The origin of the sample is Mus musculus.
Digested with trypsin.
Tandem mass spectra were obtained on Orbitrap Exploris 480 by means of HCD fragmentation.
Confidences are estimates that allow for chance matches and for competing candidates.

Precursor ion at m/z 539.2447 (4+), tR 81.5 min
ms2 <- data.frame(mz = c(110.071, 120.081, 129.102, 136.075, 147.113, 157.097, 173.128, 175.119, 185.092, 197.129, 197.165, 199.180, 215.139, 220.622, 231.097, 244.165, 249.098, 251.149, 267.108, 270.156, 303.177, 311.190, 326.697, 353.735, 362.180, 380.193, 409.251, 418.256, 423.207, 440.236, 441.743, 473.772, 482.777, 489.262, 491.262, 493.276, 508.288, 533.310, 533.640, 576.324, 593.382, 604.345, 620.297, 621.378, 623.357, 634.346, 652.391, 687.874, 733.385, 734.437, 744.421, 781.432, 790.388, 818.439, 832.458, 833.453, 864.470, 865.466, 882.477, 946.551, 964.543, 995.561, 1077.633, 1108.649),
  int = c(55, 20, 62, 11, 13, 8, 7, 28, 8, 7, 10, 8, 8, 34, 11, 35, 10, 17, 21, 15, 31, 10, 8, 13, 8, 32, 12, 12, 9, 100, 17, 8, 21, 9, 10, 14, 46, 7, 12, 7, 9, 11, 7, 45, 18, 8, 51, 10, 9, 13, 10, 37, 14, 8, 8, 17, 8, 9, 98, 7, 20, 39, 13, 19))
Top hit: SPSDMATSGFHFVPC(+57.02)ETKR
Assignment confidence: low, 60%
Not ruled out: none found
Marked peaks:
Imm-H: 110.071
y1: 175.119
Imm-F: 120.081
y6: 790.388
a2: 157.097
b2: 185.092
y4: 533.310
Probably co-isolated: KLEHLITELVHQR, 3+, precursor 539.31. Ions: y2 303.177, y3 440.236, b4 508.288, y5 652.391, y6 781.432, y7 882.477, b8 964.543, y8 995.561, b9 1077.633, y9 1108.649